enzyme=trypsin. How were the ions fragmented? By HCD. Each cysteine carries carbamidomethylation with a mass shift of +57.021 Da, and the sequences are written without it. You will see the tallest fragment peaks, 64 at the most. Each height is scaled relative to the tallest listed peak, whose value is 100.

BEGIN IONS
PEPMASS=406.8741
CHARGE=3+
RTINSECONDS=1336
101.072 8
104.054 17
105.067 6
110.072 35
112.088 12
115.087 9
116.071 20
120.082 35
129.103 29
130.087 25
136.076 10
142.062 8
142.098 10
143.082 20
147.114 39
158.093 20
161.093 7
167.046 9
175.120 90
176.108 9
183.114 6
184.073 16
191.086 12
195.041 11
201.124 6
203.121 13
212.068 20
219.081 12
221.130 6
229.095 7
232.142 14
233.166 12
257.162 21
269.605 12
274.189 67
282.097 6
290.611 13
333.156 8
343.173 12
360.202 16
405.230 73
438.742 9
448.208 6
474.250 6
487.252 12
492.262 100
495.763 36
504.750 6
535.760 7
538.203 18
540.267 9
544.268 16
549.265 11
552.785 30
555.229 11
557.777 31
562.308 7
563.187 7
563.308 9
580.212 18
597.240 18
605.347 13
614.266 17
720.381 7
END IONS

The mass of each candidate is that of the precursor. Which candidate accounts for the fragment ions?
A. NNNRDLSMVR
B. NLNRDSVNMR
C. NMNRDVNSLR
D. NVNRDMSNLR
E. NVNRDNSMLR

Answer: A

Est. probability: 99%
Peaks accounted for: 104.054 (immonium M), 112.088 (immonium R-NH3), 158.093 (y(1)-NH3), 175.120 (y(1)), 183.114 (int(LS-H2O)), 191.086 (int(SM-CO)), 201.124 (int(LS)), 203.121 (y(3)²⁺), 212.068 (b(2)-NH3), 219.081 (int(SM)), 229.095 (b(2)), 257.162 (y(2)-NH3), 274.189 (y(2)), 405.230 (y(3)), 438.742 (y(7)²⁺), 474.250 (y(4)-H2O), 487.252 (y(8)-NH3²⁺), 492.262 (y(4)), 495.763 (y(8)²⁺), 544.268 (y(9)-NH3²⁺), 552.785 (y(9)²⁺), 597.240 (b(5)-NH3), 605.347 (y(5)), 614.266 (b(5)), 720.381 (y(6))